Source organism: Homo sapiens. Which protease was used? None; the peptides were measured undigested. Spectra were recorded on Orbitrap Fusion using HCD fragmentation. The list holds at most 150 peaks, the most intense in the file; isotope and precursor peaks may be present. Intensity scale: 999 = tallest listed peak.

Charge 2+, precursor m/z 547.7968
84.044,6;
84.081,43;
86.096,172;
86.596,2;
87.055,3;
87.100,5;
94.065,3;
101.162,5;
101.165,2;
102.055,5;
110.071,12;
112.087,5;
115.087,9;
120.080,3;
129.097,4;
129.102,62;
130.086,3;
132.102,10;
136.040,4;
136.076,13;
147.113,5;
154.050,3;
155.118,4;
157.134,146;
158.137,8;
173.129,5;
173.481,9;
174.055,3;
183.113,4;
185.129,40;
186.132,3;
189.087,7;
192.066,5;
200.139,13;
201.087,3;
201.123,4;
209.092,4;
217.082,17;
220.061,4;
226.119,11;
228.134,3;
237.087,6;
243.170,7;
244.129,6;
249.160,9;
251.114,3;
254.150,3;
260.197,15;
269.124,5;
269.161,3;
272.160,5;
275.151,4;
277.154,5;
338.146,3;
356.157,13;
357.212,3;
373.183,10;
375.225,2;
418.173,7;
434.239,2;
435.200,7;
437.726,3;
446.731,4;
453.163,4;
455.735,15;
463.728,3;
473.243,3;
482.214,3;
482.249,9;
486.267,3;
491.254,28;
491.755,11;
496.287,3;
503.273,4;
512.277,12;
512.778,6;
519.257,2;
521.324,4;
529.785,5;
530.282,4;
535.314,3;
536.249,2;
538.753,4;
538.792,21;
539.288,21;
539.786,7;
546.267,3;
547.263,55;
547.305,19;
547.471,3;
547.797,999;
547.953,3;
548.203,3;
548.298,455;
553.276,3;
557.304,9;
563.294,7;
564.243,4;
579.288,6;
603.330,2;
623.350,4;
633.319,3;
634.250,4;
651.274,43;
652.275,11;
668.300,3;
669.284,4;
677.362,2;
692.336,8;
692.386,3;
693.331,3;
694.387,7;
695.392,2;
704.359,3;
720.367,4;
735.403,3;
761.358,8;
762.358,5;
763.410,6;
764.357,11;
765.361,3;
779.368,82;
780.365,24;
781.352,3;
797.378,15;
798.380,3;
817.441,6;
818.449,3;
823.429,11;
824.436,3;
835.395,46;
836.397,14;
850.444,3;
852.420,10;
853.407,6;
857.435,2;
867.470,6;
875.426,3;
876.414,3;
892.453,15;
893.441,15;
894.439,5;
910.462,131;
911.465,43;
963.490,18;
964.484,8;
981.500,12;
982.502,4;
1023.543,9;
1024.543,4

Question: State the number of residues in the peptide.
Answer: 9 residues in total.

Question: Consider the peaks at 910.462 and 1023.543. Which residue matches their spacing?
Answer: The gap amounts to 113.081; the matching residue is leucine or isoleucine (L/I) at residue mass 113.084.

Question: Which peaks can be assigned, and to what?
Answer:
132.102 y1 +L
260.197 y2 +K
375.225 y3 +D
694.387 y5 +RY
823.429 y6 +E
910.462 y7 +S
455.735 y7^2+
1023.543 y8 +L
512.277 y8^2+
185.129 b2 +AL
272.160 b3 +S
557.304 b5 +ER
720.367 b6 +Y
835.395 b7 +D
963.490 b8 +K
482.249 b8^2+
243.170 y2-NH3
357.212 y3-H2O
677.362 y5-NH3
892.453 y7-H2O
893.441 y7-NH3
446.731 y7-H2O^2+
503.273 y8-H2O^2+
254.150 b3-H2O
473.243 b8-H2O^2+
157.134 a2
538.792 precursor-H2O^2+
547.797 precursor^2+
173.129 int(LS-CO)
183.113 int(LS-H2O)
189.087 int(SE-CO)
201.123 int(LS)
217.082 int(SE)
244.129 int(DK)
373.183 int(SER)
435.200 int(RYD)
486.267 int(LSER)
536.249 int(SERY)
563.294 int(RYDK)
564.243 int(ERYD)
84.044 imm(E-H2O)
84.081 imm(K-NH3)
86.096 imm(L/I)
102.055 imm(E)
112.087 imm(R-NH3)
136.076 imm(Y)
87.100 imm(L/I) M+1
158.137 a2 M+1
186.132 b2 M+1
512.778 y8^2+ M+1
548.298 precursor^2+ M+1
695.392 y5 M+1
824.436 y6 M+1
836.397 b7 M+1
894.439 y7-NH3 M+1
911.465 y7 M+1
1024.543 y8 M+1

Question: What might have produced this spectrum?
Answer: {"ALSERYDKL": "99%"}

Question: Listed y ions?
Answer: y1, y2, y3, y5, y6, y7 and y8.

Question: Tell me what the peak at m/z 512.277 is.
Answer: The signal at m/z 512.277 corresponds to y8^2+, namely the last 8 residues (LSERYDKL), charge 2+.

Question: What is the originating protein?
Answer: E3 ubiquitin-protein ligase Midline-1 (MID1, O15344), residues 211 to 219.

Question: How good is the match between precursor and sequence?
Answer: The m/z should be 547.7957 in theory, so the error is +2.1 ppm.